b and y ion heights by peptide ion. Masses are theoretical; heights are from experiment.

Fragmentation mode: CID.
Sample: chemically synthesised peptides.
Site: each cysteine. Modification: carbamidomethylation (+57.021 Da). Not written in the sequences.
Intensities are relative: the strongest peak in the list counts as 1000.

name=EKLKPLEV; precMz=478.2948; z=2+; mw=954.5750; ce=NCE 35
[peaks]
419.755[1000] [b7^2+]
457.266[1000] [y4]
698.445[833] [y6]
413.773[667] [y7^2+]
585.361[667] [y5]
349.726[333] [y6^2+]
371.229[333] [b3]
838.503[333] [b7]
355.234[167] [b6^2+]
499.324[167] [b4]

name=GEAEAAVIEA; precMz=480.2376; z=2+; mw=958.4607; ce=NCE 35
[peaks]
529.225[1000] [b6]
628.294[956] [b7]
431.250[848] [y4]
332.182[695] [y3]
458.188[413] [b5]
870.420[304] [b9]
741.378[261] [b8]
387.151[217] [b4]
573.324[130] [y6]
219.098[87] [y2]
502.287[87] [y5]
702.367[87] [y7]
187.071[65] [b2]
258.108[65] [b3]
773.404[43] [y8]

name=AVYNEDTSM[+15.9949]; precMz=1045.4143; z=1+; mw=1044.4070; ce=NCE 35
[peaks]
875.309[1000] [y7]
793.336[790] [b7]
880.368[650] [b8]
692.289[450] [b6]
712.245[410] [y6]
577.262[370] [b5]
598.202[140] [y5]
469.160[130] [y4]
354.133[50] [y3]
448.219[50] [b4]
974.377[30] [y8]

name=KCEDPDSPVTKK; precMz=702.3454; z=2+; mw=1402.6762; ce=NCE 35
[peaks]
871.488[1000] [y8]
533.202[520] [b4]
638.298[510] [y11^2+]
659.409[500] [y6]
745.282[310] [b6]
629.293[220] [b11^2+]
1028.435[160] [b9]
1115.558[150] [y10]
1275.589[150] [y11]
1257.578[90] [b11]
832.314[70] [b7]
572.377[60] [y5]
986.515[50] [y9]
376.255[40] [y3]
418.175[40] [b3]
1129.483[40] [b10]
514.721[30] [b9^2+]
289.133[10] [b2]
387.721[10] [y7^2+]